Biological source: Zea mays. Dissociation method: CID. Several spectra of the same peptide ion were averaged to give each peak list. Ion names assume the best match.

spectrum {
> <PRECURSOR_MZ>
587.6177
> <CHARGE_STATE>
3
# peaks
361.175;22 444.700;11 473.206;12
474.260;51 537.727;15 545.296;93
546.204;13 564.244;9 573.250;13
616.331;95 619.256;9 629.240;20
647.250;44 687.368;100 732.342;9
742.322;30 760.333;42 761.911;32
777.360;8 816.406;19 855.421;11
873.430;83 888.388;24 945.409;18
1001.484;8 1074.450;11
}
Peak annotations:
- 361.175: y3 +ADR
- 474.260: y4 +L
- 545.296: y5 +A
- 616.331: y6 +A
- 687.368: y7 +A
- 816.406: y8 +E
- 873.430: y9 +G
- 1001.484: y10 +Q
- 546.204: b5
- 647.250: b6 +T
- 760.333: b7 +L
- 888.388: b8 +Q
- 444.700: b8 2+
- 945.409: b9 +G
- 473.206: b9 2+
- 1074.450: b10 +E
- 537.727: b10 2+
- 573.250: b11 2+ +A
- 855.421: y9-H2O
- 629.240: b6-H2O
- 742.322: b7-H2O
- 564.244: b11-H2O 2+
- 619.256: a6
- 732.342: a7
Likeliest peptide: GGHYMTLQGEAAALADR, firm
Modified residues: none; Chemical formula: C74H117N23O25S; Calculated mass: 1759.8312 Da; Matched intensity: 95%; Residues whose order the peaks leave open: G1-M5, A15-R17